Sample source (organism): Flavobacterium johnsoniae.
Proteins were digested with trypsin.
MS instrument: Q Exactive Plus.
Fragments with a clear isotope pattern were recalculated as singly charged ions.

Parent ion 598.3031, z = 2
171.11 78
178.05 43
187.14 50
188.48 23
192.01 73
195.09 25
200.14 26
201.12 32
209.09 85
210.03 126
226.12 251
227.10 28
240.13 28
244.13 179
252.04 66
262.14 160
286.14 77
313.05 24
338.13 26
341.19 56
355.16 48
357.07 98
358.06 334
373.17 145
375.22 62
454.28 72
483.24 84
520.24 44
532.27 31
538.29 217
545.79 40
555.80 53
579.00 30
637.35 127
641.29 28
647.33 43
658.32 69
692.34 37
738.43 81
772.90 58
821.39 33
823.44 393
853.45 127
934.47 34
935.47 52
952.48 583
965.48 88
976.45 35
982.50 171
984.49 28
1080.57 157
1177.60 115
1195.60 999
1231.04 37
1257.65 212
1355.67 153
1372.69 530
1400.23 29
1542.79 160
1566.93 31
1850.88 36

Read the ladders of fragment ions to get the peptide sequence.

Precursor neutral mass is 1194.592 Da (m/z 598.3031, charge state 2+).

Take water plus a proton (19.018) as the start and read the y series from the C-terminus:
y2 262.14: +243.12 = maybe D + K, or R + S; order not shown
y3 375.22: +113.08 = L/I
y4 538.29: +163.07 = Y
y5 637.35: +99.06 = V
y6 823.44: +186.09 = W
y7 952.48: +129.04 = E
y8 1080.57: +128.09 = K
Delta mass, final y ion to intact peptide (MH+): 115.03 = D

b series, N-terminal end first, starting from the mass of a proton (1.007):
b2 244.13: +243.12 = maybe D + K, or R + S; order not shown
b3 373.17: +129.04 = E
b5 658.32: +285.15 = maybe E + R, or V + W; order not shown
b6 821.39: +163.07 = Y
b7 934.47: +113.08 = L/I
The gap from the last b ion to the whole peptide (MH+, less water) is 243.12, which corresponds to maybe D + K, or G + W, or R + S; order not shown

What the steps support is DKEWVYL<243.12>; they leave the rest open. I and L are not distinguished.

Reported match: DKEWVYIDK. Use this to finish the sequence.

DK weighs 243.122, for the gap of 243.12.
Its calculated mass is 1194.592 Da, and the precursor gives 1194.592.

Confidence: secure, 99%
What each peak is:
m/z 226.12: b2-H2O
m/z 227.10: b2-NH3
m/z 244.13: b2
m/z 262.14: y2
m/z 355.16: b3-H2O
m/z 373.17: b3
m/z 375.22: y3
m/z 532.27: y8-NH3(2+)
m/z 538.29: y4
m/z 637.35: y5
m/z 641.29: b5-NH3
m/z 658.32: b5
m/z 821.39: b6
m/z 823.44: y6
m/z 934.47: b7
m/z 952.48: y7
m/z 1080.57: y8
m/z 1195.60: p